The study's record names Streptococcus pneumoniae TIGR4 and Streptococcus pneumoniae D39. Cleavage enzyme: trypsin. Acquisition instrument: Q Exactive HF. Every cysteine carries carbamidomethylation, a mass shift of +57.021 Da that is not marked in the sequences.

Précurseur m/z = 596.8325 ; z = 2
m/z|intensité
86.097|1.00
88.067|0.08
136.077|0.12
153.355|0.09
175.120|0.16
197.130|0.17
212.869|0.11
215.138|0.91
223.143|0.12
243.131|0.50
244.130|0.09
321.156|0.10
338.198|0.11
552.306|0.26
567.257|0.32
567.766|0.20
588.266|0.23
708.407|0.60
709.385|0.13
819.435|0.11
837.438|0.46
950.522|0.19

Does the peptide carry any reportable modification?
No, nothing to report.

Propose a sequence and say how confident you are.
EIIEGVTIYR [very strong]

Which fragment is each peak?
y1 at 175.120, y4 at 552.306, y6 at 708.407, y7 at 837.438, y8 at 950.522, b2 at 243.131, y2-NH3 at 321.156, y7-H2O at 819.435, b3-H2O at 338.198, a2 at 215.138, imm(L/I) at 86.097, imm(Y) at 136.077

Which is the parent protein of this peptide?
Capsular polysaccharide biosynthesis protein Cps4F (cps4F, A0A0H2UNL7, Streptococcus pneumoniae), residues 57 to 66.

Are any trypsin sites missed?
It has none.